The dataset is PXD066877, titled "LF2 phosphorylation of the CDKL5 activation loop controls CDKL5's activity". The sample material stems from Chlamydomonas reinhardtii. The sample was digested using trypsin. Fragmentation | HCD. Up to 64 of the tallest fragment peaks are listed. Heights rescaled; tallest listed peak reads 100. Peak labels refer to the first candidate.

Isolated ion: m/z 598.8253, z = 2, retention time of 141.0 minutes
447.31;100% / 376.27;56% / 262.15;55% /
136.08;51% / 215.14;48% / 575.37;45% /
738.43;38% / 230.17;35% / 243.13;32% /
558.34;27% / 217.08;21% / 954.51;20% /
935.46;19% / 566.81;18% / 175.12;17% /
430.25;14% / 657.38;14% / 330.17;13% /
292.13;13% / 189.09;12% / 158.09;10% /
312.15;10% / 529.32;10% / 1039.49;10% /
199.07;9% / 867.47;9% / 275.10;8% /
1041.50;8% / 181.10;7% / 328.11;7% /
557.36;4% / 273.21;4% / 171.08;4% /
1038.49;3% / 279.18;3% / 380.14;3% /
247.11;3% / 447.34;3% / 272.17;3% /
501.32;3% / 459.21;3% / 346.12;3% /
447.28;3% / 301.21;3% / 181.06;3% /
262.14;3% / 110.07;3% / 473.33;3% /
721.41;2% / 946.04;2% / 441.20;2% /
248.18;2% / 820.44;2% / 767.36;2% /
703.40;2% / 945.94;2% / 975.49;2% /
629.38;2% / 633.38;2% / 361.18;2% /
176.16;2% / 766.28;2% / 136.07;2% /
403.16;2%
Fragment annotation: 136.08 imm. Y; 189.09 internal ES-28; 199.07 internal ES-18; 215.14 a2; 217.08 internal ES; 230.17 intact tag; 243.13 b2; 292.13 internal YQ; 312.15 b3-18; 328.11 internal ESE-18; 330.17 b3; 346.12 internal ESE; 376.27 y1; 380.14 internal SEY; 441.20 b4-18; 447.31 y2; 459.21 b4; 557.36 y3-18; 558.34 y3-17; 575.37 y3; 721.41 y4-17; 738.43 y4; 867.47 y5; 954.51 y6
Candidate peptides:
* LESEYQAK[TMT6plex] [90%]
Theoretical neutral mass: 1195.6288 Da
Mass error: +6.1 ppm
Share of listed intensity explained: 68%
Bond coverage: 6 of 7
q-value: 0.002
Protein's organism: Chlamydomonas reinhardtii
Neutral mass: 1195.636 Da
Residues whose order the peaks leave open: L1-E2